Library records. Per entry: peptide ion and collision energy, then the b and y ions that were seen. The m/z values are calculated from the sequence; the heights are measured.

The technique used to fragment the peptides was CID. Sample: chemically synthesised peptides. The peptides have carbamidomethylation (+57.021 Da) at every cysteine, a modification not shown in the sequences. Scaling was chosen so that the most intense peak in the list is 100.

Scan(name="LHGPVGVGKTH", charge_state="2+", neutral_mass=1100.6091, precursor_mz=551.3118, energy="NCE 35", mz_values=[156.0768, 251.1503, 252.6501, 257.1244, 308.1717, 330.6950, 385.2194, 397.7296, 405.2245, 423.2532, 426.2403, 442.2408, 473.7771, 494.7698, 504.2929, 561.3143, 598.3307, 660.3828, 697.3992, 717.4042, 794.4519, 845.4992, 851.4734, 946.5469], intensity_values=[5, 50, 2, 6, 12, 3, 5, 2, 2, 2, 8, 14, 3, 39, 9, 3, 14, 16, 3, 15, 19, 11, 100, 26], ann=["y1", "b2", "b5++", "y2", "b3", "b7++", "y3", "y8++", "b4", "b9++", "y9++", "y4", "b10++", "y10++", "b5", "b6", "y6", "b7", "y7", "b8", "y8", "b9", "y9", "b10"])

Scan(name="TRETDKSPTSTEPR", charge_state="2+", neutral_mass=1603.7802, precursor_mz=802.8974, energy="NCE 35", mz_values=[272.1717, 387.1987, 488.2463, 559.2778, 603.2733, 609.8017, 667.3151, 674.3230, 690.3417, 731.3682, 787.3945, 874.4265, 1002.5214, 1117.5483, 1218.5961, 1333.6230, 1347.6387, 1430.6758], intensity_values=[23, 3, 3, 4, 100, 1, 1, 1, 3, 8, 7, 12, 100, 3, 7, 52, 6, 4], ann=["y2", "b3", "b4", "y10++", "b5", "y11++", "b12++", "y12++", "y6", "b6", "y7", "y8", "y9", "y10", "y11", "b12", "y12", "b13"])

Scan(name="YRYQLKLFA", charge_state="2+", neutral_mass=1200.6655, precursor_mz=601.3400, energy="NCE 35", mz_values=[237.1234, 320.1717, 350.2074, 426.7400, 441.7578, 478.3024, 483.2350, 519.8083, 556.8162, 591.3865, 611.2936, 724.3777, 852.4727, 882.5084, 965.5567], intensity_values=[11, 4, 4, 7, 3, 13, 97, 2, 100, 13, 14, 37, 53, 4, 25], ann=["y2", "b2", "y3", "b6++", "y7++", "y4", "b3", "y8++", "b8++", "y5", "b4", "b5", "b6", "y7", "b7"])